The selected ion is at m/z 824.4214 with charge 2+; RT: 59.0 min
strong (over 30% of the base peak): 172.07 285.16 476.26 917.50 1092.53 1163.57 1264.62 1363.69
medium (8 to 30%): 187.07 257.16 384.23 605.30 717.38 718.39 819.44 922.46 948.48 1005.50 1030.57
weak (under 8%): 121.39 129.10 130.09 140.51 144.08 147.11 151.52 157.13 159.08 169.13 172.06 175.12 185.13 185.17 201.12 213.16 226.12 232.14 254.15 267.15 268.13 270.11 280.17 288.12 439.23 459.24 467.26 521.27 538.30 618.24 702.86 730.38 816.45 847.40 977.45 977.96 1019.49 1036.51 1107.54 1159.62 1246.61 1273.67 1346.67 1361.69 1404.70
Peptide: NGIVTASGETIEPFGR (prob. 0.99)
Mods: none
Monoisotopic mass: 1646.8264 Da
Bond coverage: 13 of 15
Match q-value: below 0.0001
Organism: Paracoccus denitrificans
Neutral mass: 1646.828 Da
Stretches of unproven order: N1-G2, P13-F14
Peaks accounted for: 144.08 a2; 159.08 internal-AS; 172.07 b2; 175.12 y1; 185.17 internal-IV-CO; 187.07 internal-GE; 201.12 internal-VT; 213.16 internal-IV; 232.14 y2; 257.16 a3; 267.15 b3-H2O; 268.13 b3-NH3; 270.11 internal-GET-H2O; 285.16 b3; 288.12 internal-GET; 384.23 b4; 459.24 y4-NH3; 467.26 b5-H2O; 476.26 y4; 538.30 b6-H2O; 605.30 y5; 718.39 y6; 730.38 y14-NH3(2+); 819.44 y7; 948.48 y8; 1005.50 y9; 1092.53 y10; 1163.57 y11; 1246.61 y12-H2O; 1264.62 y12; 1363.69 y13

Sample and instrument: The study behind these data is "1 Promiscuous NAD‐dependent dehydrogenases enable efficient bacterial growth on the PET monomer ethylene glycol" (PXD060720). The sample comes from Paracoccus denitrificans SD1. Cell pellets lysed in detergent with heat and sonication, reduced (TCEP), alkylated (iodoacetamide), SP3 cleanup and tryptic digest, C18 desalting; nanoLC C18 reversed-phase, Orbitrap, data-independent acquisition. Sample details: material: cells. The digest was prepared with trypsin. Mass spectrometer: Orbitrap Exploris 480. Fragmentation method: HCD.